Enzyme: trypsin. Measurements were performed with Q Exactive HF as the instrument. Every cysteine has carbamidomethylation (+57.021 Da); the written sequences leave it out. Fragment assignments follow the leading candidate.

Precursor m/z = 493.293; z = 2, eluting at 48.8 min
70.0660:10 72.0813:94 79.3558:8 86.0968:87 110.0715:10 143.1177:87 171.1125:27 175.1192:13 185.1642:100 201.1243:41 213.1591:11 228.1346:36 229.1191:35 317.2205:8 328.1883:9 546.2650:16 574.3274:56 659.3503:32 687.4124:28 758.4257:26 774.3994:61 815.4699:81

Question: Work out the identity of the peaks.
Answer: 175.1192 [y1 +R]; 574.3274 [y5]; 687.4124 [y6 +L]; 815.4699 [y8 +GA]; 171.1125 [b2 +AV]; 228.1346 [b3 +G]; 143.1177 [a2]; 72.0813 [immonium V]; 86.0968 [immonium L/I]

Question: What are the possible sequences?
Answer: {"AVGALTLANR": 0.99}